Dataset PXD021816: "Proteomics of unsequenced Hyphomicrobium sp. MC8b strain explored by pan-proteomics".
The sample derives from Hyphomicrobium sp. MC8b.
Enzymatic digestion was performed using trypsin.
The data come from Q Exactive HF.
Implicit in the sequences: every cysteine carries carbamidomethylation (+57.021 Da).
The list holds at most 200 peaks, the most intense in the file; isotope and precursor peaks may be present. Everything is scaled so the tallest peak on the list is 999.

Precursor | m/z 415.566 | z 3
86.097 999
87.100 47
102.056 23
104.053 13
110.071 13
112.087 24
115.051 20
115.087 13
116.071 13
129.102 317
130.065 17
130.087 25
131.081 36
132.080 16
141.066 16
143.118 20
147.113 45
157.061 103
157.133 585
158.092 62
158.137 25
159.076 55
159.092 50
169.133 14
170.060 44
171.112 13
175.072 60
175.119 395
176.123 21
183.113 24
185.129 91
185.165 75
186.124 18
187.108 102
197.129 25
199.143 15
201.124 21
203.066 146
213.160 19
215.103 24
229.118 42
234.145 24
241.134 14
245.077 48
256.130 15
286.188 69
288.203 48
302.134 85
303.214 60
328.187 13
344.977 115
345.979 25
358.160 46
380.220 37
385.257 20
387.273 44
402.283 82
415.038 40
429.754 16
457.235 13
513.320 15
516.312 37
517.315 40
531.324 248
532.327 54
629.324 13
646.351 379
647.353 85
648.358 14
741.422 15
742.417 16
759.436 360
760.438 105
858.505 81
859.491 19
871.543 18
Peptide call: ALSDVLDEVKR (confidence 99%)
Mods: none | Chemical formula: C53H93N15O19 | Calculated monoisotopic mass: 1243.6772 Da | Share of listed intensity explained: 77% | Source protein: Threonine--tRNA ligase (thrS, A0A1I7NWN7) | Position in protein: 443-453 | Order not shown by the fragments: A1-L2, S3-D4
Interpreted peaks: 86.097 is imm L/I | 157.133 is a2 | 175.119 is y1 | 646.351 is y5 | 759.436 is y6 | 531.324 is y4 | 203.066 is SD internal | 760.438 is y6+i | 187.108 is DV-28 internal | 185.129 is b2 | 302.134 is SDV internal | 647.353 is y5+i | 402.283 is y3 | 858.505 is y7 | 185.165 is VL-28 internal | 286.188 is y2-17 | 158.092 is y1-17 | 175.072 is SD-28 internal | 303.214 is y2 | 532.327 is y4+i | 245.077 is DE internal | 87.100 is imm L/I+i | 358.160 is LDE internal | 229.118 is LD internal | 380.220 is y6^2 | 158.137 is a2+i | 112.087 is imm R-17 | 183.113 is LS-18 internal | 215.103 is DV internal | 102.056 is imm E | 201.124 is LS internal | 176.123 is y1+i | 385.257 is y3-17 | 213.160 is VL internal | 429.754 is y7^2 | 741.422 is y6-18 | 648.358 is y5+2i | 629.324 is y5-17 | 328.187 is DVL internal